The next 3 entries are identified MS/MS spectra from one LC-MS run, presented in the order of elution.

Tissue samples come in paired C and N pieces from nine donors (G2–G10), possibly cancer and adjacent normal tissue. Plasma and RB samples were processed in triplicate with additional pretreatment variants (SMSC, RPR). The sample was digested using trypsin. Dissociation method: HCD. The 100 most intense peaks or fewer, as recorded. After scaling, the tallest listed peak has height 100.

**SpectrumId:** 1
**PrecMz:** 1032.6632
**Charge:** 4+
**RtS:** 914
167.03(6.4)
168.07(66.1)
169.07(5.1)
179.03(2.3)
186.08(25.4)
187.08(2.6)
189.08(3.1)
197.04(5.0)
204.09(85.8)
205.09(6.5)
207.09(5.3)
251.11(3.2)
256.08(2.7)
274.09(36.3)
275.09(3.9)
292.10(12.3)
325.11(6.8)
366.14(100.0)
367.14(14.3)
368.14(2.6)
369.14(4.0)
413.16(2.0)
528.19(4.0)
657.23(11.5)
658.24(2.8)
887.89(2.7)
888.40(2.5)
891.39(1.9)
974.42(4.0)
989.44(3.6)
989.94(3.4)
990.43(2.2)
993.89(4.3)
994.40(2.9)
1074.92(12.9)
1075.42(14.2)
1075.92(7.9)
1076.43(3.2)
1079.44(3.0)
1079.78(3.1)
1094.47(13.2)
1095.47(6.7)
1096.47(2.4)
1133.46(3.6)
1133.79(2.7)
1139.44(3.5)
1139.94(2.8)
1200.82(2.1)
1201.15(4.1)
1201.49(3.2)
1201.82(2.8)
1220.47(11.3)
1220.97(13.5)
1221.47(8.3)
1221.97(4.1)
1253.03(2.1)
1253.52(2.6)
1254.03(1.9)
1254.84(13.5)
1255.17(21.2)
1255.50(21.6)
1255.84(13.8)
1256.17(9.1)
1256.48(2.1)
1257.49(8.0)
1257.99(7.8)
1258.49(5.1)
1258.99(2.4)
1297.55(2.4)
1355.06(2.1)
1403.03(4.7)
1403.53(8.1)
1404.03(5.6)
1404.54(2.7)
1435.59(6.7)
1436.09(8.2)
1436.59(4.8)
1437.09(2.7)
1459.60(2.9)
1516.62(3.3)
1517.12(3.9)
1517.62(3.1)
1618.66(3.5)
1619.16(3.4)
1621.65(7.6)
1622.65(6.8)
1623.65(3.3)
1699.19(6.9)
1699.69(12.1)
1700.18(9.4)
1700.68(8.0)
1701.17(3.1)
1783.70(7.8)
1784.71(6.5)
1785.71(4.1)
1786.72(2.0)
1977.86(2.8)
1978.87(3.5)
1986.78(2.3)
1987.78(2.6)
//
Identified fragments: HexHexNAc oxonium = 366.14; HexNAc oxonium = 204.09; HexNAc-2H2O oxonium = 168.07; HexNAc-H2O oxonium = 186.08; HexHexNAc oxonium M+1 = 367.14; HexNAc oxonium M+1 = 205.09; HexNAc-2H2O oxonium M+1 = 169.07; Hex2HexNAc oxonium = 528.19; Y1²⁺ = 989.44; Y1 M+1 = 1978.87; Y1²⁺ M+1 = 989.94; Y1 = 1977.86; Y0²⁺ = 887.89; Y4²⁺ M+1 = 1253.52; HexNAc-H2O oxonium M+1 = 187.08; HexHexNAc oxonium M+2 = 368.14; Y0²⁺ M+1 = 888.40; Y1²⁺ M+2 = 990.43; Y4²⁺ = 1253.03; Y4²⁺ M+2 = 1254.03; b8 = 891.39
Suggested sequence: NHTHGAC(cam)LVEC(cam)PSHR plus an N-glycan near 2353 Da; its composition is open 0.90

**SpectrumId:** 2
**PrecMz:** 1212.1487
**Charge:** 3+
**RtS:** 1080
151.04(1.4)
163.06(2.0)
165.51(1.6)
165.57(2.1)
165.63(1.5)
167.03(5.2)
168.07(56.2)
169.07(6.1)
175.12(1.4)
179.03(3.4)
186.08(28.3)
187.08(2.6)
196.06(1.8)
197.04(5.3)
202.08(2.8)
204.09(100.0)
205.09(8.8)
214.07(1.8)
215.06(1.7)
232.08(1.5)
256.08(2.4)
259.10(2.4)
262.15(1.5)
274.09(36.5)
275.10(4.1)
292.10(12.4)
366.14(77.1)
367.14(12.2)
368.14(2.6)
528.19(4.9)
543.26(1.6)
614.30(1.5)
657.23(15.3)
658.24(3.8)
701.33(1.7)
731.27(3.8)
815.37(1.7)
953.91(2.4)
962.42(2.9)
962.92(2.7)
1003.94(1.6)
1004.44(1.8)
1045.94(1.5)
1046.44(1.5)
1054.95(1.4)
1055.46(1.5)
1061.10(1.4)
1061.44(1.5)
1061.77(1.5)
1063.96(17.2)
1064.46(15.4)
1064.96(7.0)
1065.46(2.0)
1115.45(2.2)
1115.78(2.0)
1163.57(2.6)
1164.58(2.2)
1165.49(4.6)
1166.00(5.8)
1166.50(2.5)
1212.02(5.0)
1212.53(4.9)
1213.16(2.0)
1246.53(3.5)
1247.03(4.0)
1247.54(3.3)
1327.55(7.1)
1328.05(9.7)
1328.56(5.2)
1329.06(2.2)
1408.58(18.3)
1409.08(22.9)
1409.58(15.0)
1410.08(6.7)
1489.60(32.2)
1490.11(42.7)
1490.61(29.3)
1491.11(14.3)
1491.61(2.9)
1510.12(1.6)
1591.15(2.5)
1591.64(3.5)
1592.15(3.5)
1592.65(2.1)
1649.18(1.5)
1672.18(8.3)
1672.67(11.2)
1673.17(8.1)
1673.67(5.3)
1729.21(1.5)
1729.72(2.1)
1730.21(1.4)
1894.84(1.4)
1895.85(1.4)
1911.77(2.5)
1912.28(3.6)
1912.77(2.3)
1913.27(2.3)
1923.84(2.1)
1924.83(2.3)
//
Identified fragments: HexNAc oxonium = 204.09; HexHexNAc oxonium = 366.14; HexNAc-2H2O oxonium = 168.07; NeuAc-H2O oxonium = 274.09; HexNAc-H2O oxonium = 186.08; Y5²⁺ M+1 = 1409.08; Y5²⁺ = 1408.58; Y1²⁺ = 1063.96; Y1²⁺ M+1 = 1064.46; HexHexNAcNeuAc oxonium = 657.23; Y5²⁺ M+2 = 1409.58; NeuAc oxonium = 292.10; HexHexNAc oxonium M+1 = 367.14; Y4²⁺ M+1 = 1328.05; HexNAc oxonium M+1 = 205.09; Y4²⁺ = 1327.55; Y1²⁺ M+2 = 1064.96; Y5²⁺ M+3 = 1410.08; HexNAc-2H2O oxonium M+1 = 169.07; Y2²⁺ M+1 = 1166.00; Y4²⁺ M+2 = 1328.56; Hex2HexNAc oxonium = 528.19; Y2²⁺ = 1165.49; NeuAc-H2O oxonium M+1 = 275.10; Y3²⁺ M+1 = 1247.03; HexHexNAcNeuAc oxonium M+1 = 658.24; Y3²⁺ = 1246.53; Y3²⁺ M+2 = 1247.54; Y0²⁺ = 962.42; b2 = 202.08; Y0²⁺ M+1 = 962.92; HexNAc-H2O oxonium M+1 = 187.08; HexHexNAc oxonium M+2 = 368.14; Y2²⁺ M+2 = 1166.50; b3 = 259.10; Y0 M+1 = 1924.83; Y4²⁺ M+3 = 1329.06; Y0 = 1923.84; Y1²⁺ M+3 = 1065.46; y7 = 701.33; y8 = 815.37; y5 = 543.26; y6 = 614.30; y2 = 262.15; y1 = 175.12
Suggested sequence: NSGLYTC(cam)QAN(HexNAc3Hex5NeuAc1)NSASGHSR 0.90
Modified residues: carbamidomethylation on C7 and an N-glycan of composition HexNAc3Hex5NeuAc1 on N10
Calculated mass: 3633.4266 Da
Matched intensity: 68%

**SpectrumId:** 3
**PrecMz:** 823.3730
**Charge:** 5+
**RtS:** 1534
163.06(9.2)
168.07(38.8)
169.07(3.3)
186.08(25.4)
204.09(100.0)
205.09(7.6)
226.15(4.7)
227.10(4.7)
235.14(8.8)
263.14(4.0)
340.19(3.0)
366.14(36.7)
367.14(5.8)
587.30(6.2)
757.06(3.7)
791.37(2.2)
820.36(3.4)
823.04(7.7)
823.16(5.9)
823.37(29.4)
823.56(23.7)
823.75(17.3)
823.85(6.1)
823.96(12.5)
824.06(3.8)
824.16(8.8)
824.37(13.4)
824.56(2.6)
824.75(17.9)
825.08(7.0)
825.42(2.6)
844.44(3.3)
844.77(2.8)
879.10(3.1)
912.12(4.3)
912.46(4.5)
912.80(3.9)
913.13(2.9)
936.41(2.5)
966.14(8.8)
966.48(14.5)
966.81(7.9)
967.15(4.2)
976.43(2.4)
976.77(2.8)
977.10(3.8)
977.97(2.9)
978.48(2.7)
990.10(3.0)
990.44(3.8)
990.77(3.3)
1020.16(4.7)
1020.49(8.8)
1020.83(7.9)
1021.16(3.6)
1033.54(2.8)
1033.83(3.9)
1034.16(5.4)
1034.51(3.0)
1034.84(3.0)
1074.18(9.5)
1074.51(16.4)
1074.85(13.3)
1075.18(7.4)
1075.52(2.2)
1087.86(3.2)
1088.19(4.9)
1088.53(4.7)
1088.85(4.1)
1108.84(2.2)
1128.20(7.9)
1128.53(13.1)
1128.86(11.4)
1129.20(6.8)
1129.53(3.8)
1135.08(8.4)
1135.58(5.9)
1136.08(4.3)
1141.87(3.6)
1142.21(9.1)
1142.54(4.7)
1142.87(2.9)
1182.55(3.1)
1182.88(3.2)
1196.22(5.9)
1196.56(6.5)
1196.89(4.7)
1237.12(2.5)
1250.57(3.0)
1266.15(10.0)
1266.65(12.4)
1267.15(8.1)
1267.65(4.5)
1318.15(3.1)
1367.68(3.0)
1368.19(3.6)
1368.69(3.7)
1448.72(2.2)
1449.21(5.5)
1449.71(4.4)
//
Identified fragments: HexNAc oxonium = 204.09; HexNAc-2H2O oxonium = 168.07; HexHexNAc oxonium = 366.14; HexNAc-H2O oxonium = 186.08; Y5³⁺ M+1 = 1074.51; Y3³⁺ M+1 = 966.48; Y5³⁺ M+2 = 1074.85; Y1²⁺ M+1 = 1266.65; Y1²⁺ = 1266.15; Y5³⁺ = 1074.18; a2 = 235.14; Y3³⁺ = 966.14; Y4³⁺ M+1 = 1020.49; Y1²⁺ M+2 = 1267.15; Y4³⁺ M+2 = 1020.83; Y3³⁺ M+2 = 966.81; HexNAc oxonium M+1 = 205.09; Y5³⁺ M+3 = 1075.18; y5 = 587.30; HexHexNAc oxonium M+1 = 367.14; Y3²⁺ M+1 = 1449.21; internal PK = 226.15; internal PE = 227.10; Y4³⁺ = 1020.16; Y2³⁺ M+1 = 912.46; Y1²⁺ M+3 = 1267.65; Y3²⁺ M+2 = 1449.71; Y2³⁺ = 912.12; Y3³⁺ M+3 = 967.15; b2 = 263.14; Y2³⁺ M+2 = 912.80; Y2²⁺ M+2 = 1368.69; Y4³⁺ M+3 = 1021.16; Y2²⁺ M+1 = 1368.19; HexNAc-2H2O oxonium M+1 = 169.07; Y1³⁺ = 844.44; internal PEL = 340.19; Y2²⁺ = 1367.68; Y2³⁺ M+3 = 913.13; Y1³⁺ M+1 = 844.77; y19²⁺ = 1033.54; Y3²⁺ = 1448.72
Suggested sequence: VYPELPKPSISSN(HexNAc4Hex6)NSKPVEDK 0.90
Modified residues: an N-glycan of composition HexNAc4Hex6 on N13
Calculated mass: 4111.8353 Da
Matched intensity: 55%